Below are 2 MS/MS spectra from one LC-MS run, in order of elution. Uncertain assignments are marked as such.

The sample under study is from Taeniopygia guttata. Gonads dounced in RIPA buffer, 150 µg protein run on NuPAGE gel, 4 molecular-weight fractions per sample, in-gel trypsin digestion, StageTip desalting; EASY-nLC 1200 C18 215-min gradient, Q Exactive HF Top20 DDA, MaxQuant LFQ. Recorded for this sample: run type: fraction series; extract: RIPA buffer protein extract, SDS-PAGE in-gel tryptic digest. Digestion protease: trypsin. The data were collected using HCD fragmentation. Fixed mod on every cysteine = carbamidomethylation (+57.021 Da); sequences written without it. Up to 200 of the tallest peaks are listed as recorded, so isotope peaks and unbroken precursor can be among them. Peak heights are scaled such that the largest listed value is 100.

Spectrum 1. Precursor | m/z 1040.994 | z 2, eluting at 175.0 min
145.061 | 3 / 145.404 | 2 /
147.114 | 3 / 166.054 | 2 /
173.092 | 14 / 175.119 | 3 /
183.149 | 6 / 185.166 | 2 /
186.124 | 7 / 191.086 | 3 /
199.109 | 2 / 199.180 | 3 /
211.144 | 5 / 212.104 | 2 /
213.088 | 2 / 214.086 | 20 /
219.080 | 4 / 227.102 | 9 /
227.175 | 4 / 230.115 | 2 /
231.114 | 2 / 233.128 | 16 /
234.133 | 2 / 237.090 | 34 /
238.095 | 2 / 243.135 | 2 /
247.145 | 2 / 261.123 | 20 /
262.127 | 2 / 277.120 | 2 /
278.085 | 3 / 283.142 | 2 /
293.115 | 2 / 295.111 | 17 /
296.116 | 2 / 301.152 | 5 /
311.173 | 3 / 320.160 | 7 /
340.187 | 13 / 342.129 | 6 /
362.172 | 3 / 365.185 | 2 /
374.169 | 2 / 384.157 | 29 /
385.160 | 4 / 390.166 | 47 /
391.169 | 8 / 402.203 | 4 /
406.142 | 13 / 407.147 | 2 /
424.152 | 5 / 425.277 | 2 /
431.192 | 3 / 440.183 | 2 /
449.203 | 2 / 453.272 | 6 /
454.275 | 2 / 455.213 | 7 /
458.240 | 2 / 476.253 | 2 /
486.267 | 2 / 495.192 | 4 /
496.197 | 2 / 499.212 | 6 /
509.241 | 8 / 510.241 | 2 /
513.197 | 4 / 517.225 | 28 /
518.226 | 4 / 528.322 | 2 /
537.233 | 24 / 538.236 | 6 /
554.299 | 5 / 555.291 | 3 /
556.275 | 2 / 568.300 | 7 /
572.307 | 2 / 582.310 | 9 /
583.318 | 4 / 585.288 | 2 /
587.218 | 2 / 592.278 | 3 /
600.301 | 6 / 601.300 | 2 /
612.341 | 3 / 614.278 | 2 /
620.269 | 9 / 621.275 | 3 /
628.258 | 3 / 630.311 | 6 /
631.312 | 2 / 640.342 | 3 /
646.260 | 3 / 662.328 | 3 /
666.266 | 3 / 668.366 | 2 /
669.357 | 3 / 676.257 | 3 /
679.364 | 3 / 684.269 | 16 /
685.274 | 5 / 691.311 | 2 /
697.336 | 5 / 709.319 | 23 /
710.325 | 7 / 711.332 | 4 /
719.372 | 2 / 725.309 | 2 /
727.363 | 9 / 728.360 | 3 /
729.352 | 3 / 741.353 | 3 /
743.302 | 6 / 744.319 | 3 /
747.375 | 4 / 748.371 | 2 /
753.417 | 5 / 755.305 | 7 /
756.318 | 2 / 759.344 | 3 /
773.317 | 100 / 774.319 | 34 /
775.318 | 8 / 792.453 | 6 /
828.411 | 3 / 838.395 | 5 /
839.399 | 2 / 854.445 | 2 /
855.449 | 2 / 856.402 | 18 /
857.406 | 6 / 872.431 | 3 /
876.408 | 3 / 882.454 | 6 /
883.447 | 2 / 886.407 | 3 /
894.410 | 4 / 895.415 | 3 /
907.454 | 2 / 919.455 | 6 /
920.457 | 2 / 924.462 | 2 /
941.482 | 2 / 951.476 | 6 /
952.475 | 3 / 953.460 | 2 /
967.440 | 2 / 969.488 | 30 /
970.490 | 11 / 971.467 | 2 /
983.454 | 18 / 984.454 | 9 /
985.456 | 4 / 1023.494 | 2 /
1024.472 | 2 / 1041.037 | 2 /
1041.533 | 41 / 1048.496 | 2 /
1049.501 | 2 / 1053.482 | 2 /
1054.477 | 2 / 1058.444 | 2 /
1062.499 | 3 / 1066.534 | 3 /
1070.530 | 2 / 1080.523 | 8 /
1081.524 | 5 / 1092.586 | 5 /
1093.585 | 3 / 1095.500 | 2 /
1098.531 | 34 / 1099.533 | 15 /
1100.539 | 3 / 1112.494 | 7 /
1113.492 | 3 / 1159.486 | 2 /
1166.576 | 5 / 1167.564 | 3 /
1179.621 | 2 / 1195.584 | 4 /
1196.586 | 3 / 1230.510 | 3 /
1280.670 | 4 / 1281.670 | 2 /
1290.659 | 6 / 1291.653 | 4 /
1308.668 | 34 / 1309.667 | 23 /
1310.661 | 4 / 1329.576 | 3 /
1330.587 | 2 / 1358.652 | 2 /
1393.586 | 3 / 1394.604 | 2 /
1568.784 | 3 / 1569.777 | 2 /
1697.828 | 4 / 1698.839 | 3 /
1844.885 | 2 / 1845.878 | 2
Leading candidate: TN(+0.98)GKDPELLEPIPYEFM(+15.99)A
Probability: 90%
Molecular formula: C94H141N19O32S; Calculated monoisotopic mass: 2079.9711 Da; Matched intensity: 74%; Backbone bonds with an ion: 11 of 17; Organism: Taeniopygia guttata
Annotated peaks: [(237.09, "y2"), (384.16, "y3"), (513.20, "y4"), (773.32, "y6"), (886.41, "y7"), (983.45, "y8"), (1112.49, "y9"), (402.20, "b4"), (517.23, "b5"), (614.28, "b6"), (856.40, "b8"), (969.49, "b9"), (1098.53, "b10"), (1195.58, "b11"), (1308.67, "b12"), (1568.78, "b14"), (1697.83, "b15"), (1844.89, "b16"), (173.09, "y2-CH4SO"), (219.08, "y2-H2O"), (320.16, "y3-CH4SO"), (449.20, "y4-CH4SO"), (495.19, "y4-H2O"), (709.32, "y6-CH4SO"), (755.31, "y6-H2O"), (919.46, "y8-CH4SO"), (1048.50, "y9-CH4SO"), (499.21, "b5-H2O"), (725.31, "b7-H2O"), (838.40, "b8-H2O"), (951.48, "b9-H2O"), (1080.52, "b10-H2O"), (1290.66, "b12-H2O"), (828.41, "a8"), (1070.53, "a10"), (1280.67, "a12"), (183.15, "internal PI-CO"), (186.12, "internal GK"), (199.11, "internal PE-CO"), (199.18, "internal LL-CO"), (211.14, "internal PI"), (213.09, "internal DP"), (227.10, "internal PE"), (227.18, "internal LL"), (233.13, "internal PY-CO"), (243.14, "internal EL"), (261.12, "internal PY"), (277.12, "internal EF"), (293.12, "internal YE"), (295.11, "internal FM(+15.99)"), (301.15, "internal N(+0.98)GK"), (340.19, "internal PEL"), (342.13, "internal DPE"), (390.17, "internal PYE"), (406.14, "internal EFM(+15.99)-H2O"), (424.15, "internal EFM(+15.99)"), (440.18, "internal YEF"), (453.27, "internal PELL"), (455.21, "internal DPEL"), (537.23, "internal PYEF"), (582.31, "internal PELLE"), (587.22, "internal YEFM(+15.99)"), (600.30, "internal PIPYE"), (679.36, "internal PELLEP"), (684.27, "internal PYEFM(+15.99)"), (747.38, "internal PIPYEF"), (234.13, "internal PY-CO isotope"), (238.10, "y2 isotope"), (262.13, "internal PY isotope"), (296.12, "internal FM(+15.99) isotope"), (385.16, "y3 isotope"), (391.17, "internal PYE isotope"), (407.15, "internal EFM(+15.99)-H2O isotope"), (454.28, "internal PELL isotope"), (496.20, "y4-H2O isotope"), (518.23, "b5 isotope"), (538.24, "internal PYEF isotope"), (583.32, "internal PELLE isotope"), (601.30, "internal PIPYE isotope"), (685.27, "internal PYEFM(+15.99) isotope"), (710.33, "y6-CH4SO isotope"), (711.33, "y6-CH4SO 2nd isotope"), (774.32, "y6 isotope"), (775.32, "y6 2nd isotope"), (839.40, "b8-H2O isotope"), (857.41, "b8 isotope"), (920.46, "y8-CH4SO isotope"), (952.48, "b9-H2O isotope"), (970.49, "b9 isotope"), (984.45, "y8 isotope"), (985.46, "y8 2nd isotope"), (1049.50, "y9-CH4SO isotope"), (1081.52, "b10-H2O isotope"), (1099.53, "b10 isotope"), (1100.54, "b10 2nd isotope"), (1113.49, "y9 isotope"), (1196.59, "b11 isotope"), (1281.67, "a12 isotope"), (1291.65, "b12-H2O isotope"), (1309.67, "b12 isotope"), (1310.66, "b12 2nd isotope"), (1569.78, "b14 isotope"), (1698.84, "b15 isotope"), (1845.88, "b16 isotope")]

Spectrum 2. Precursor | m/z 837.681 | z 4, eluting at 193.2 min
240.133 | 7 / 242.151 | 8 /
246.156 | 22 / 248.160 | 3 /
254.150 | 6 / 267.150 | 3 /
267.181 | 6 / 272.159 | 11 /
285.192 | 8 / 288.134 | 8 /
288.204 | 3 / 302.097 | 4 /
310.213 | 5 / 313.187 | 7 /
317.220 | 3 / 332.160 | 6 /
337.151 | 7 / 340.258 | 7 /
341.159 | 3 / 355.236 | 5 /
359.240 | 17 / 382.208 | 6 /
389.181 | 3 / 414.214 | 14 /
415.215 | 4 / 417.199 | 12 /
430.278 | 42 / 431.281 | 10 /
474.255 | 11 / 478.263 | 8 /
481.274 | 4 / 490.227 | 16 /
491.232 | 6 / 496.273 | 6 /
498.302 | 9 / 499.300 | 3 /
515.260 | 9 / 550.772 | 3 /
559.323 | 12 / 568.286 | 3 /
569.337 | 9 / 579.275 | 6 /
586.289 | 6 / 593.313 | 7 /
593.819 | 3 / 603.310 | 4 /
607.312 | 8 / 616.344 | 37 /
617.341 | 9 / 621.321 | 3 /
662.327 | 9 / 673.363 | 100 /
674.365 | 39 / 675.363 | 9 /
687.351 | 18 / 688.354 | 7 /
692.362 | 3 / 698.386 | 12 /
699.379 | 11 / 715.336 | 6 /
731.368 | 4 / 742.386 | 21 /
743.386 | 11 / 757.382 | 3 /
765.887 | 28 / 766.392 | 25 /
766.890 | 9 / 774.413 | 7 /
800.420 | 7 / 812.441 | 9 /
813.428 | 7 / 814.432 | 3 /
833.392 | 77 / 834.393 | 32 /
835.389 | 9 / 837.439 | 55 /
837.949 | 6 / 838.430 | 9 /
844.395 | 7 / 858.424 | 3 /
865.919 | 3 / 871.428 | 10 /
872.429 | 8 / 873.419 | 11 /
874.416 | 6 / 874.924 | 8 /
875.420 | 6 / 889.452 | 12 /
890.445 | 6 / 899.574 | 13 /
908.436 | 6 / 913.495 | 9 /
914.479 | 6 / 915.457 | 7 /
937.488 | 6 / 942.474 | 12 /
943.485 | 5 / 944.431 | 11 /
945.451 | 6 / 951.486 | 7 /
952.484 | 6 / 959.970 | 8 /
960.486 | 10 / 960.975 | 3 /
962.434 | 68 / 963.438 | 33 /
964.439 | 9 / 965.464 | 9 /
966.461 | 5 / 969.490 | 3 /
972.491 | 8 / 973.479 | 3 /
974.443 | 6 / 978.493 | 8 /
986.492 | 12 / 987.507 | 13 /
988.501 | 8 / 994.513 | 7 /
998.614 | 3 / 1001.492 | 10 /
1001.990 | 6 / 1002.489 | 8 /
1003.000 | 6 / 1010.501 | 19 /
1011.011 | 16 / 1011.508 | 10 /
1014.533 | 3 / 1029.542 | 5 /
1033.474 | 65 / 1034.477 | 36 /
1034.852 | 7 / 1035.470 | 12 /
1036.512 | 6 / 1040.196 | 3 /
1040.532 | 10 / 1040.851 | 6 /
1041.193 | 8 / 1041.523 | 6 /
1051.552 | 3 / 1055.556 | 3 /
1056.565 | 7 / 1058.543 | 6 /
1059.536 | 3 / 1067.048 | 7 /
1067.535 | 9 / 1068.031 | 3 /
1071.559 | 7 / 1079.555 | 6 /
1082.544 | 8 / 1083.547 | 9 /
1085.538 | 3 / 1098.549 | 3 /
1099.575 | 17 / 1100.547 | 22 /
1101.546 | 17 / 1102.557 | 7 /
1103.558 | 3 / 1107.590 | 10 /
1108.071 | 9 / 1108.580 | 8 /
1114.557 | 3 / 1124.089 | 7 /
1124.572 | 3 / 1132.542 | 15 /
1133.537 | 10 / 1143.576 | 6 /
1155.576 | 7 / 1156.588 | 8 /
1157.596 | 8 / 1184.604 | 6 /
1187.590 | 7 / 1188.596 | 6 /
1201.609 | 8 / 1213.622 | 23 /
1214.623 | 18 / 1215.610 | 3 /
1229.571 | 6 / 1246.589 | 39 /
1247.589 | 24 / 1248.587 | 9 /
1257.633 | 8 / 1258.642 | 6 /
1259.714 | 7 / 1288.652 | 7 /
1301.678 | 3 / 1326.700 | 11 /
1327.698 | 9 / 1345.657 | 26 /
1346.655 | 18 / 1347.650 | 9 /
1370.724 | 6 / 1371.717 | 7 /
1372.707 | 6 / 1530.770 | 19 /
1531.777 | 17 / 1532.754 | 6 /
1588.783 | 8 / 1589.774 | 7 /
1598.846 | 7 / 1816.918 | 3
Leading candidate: VQWTAEEKQLFTGLWGKVNVAECGGEALAR
Probability: 75%
Lower-ranked matches: none of these (25%)
Annotated peaks: [(246.16, "y2"), (359.24, "y3"), (430.28, "y4"), (559.32, "y5"), (616.34, "y6"), (673.36, "y7"), (833.39, "y8"), (417.20, "y8^2"), (962.43, "y9"), (1033.47, "y10"), (1132.54, "y11"), (1246.59, "y12"), (1345.66, "y13"), (1530.77, "y15"), (765.89, "y15^2"), (915.46, "y17^2"), (994.51, "y19^2"), (1124.57, "y21^2"), (1040.85, "y28^3"), (1083.55, "y29^3"), (414.21, "b3"), (515.26, "b4"), (586.29, "b5"), (715.34, "b6"), (844.40, "b7"), (972.49, "b8"), (1100.55, "b9"), (550.77, "b9^2"), (1213.62, "b10"), (607.31, "b10^2"), (731.37, "b12^2"), (1051.55, "b18^2"), (973.48, "b26^3"), (1034.85, "b28^3"), (1058.54, "b29^3"), (944.43, "y9-H2O"), (1229.57, "y12-NH3"), (757.38, "y15-NH3^2"), (568.29, "b5-H2O"), (1082.54, "b9-H2O"), (1099.58, "b19-H2O^2"), (687.35, "a6"), (242.15, "internal QL"), (254.15, "internal TGL-H2O"), (272.16, "internal TGL"), (285.19, "internal GKV"), (288.13, "internal WT"), (313.19, "internal VNV"), (415.22, "b3 isotope"), (431.28, "y4 isotope"), (674.37, "y7 isotope"), (675.36, "y7 2nd isotope"), (688.35, "a6 isotope"), (766.39, "y15^2 isotope"), (766.89, "y15^2 2nd isotope"), (834.39, "y8 isotope"), (835.39, "y8 2nd isotope"), (963.44, "y9 isotope"), (964.44, "y9 2nd isotope"), (1034.48, "y10 isotope"), (1041.19, "y28^3 isotope"), (1041.52, "y28^3 2nd isotope"), (1101.55, "b9 isotope"), (1102.56, "b9 2nd isotope"), (1103.56, "b9 3rd isotope"), (1133.54, "y11 isotope"), (1214.62, "b10 isotope"), (1247.59, "y12 isotope"), (1248.59, "y12 2nd isotope"), (1346.66, "y13 isotope"), (1347.65, "y13 2nd isotope"), (1531.78, "y15 isotope")]